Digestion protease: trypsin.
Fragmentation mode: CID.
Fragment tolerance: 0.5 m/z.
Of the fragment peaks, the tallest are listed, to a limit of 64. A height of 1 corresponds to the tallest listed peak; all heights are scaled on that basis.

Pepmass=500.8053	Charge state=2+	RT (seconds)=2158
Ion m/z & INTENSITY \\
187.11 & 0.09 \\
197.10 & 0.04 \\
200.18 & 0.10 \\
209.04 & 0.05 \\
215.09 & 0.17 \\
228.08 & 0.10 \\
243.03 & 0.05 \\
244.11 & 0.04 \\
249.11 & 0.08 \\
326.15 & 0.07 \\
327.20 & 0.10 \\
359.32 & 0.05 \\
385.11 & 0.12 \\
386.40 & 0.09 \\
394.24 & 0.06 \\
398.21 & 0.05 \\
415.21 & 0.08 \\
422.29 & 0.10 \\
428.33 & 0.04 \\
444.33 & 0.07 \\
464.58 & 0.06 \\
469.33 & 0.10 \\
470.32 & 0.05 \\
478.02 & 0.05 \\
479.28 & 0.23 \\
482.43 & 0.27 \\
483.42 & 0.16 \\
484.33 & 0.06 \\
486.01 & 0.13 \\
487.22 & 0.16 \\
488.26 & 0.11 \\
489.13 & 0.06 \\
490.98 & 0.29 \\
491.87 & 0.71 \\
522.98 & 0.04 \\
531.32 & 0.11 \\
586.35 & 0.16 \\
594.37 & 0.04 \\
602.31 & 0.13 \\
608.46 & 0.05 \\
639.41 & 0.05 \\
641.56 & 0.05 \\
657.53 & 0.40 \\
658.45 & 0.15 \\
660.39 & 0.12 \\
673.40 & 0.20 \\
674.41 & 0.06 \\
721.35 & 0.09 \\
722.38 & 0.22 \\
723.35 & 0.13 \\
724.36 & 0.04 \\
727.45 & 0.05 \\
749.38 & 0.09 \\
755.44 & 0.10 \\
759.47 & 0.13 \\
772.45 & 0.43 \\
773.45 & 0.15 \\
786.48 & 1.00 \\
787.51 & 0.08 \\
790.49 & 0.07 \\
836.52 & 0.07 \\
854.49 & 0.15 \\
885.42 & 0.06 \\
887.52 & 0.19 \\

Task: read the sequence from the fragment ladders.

Converting the precursor at m/z 500.8053 (2+) to neutral mass gives 999.596 Da.

The y ladder begins at 19.018 (water plus a proton) and is read from the C-terminus:
y? 359.32: +340.30 = an unread stretch
y? 487.22: +127.90 = K/Q
y? 586.35: +99.13 = V
y? 657.53: +71.18 = A
y? 786.48: +128.95 = E
y? 887.52: +101.04 = T
Beyond the last y ion, up to the whole peptide (MH+): 113.08 = L/I

b-ion ladder, read starting at the N-terminus, from a single proton (1.007):
b2 215.09: +214.08 = a gap (could be D + V, or L/I + T, in either order)
b4 415.21: +200.12 = a gap (could be A + E, or C + P, or L/I + S, or T + V, in either order)
b? 755.44: +340.23 = an unread stretch
b? 854.49: +99.05 = V
Step from the last b ion to MH+ less water: 128.10 = K/Q

Given the precursor mass, the b ion at 755.44 and the y ion at 359.32 break bonds that are 113.15 apart: L/I

We match the spectrum to ITEAVQLVK, calculated mass 999.596 Da. These steps cannot tell L from I or K from Q.

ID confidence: 0.99
Fragment annotation:
m/z 187.11: a2
m/z 197.10: b2-H2O
m/z 215.09: b2
m/z 228.08: y2-H2O
m/z 326.15: b3-H2O
m/z 359.32: y3
m/z 415.21: b4
m/z 444.33: y8++
m/z 469.33: y4-H2O
m/z 487.22: y4
m/z 491.87: p-H2O++
m/z 586.35: y5
m/z 639.41: y6-H2O
m/z 657.53: y6
m/z 658.45: y6 iso1
m/z 727.45: a7
m/z 755.44: b7
m/z 786.48: y7
m/z 787.51: y7 iso1
m/z 836.52: b8-H2O
m/z 854.49: b8
m/z 887.52: y8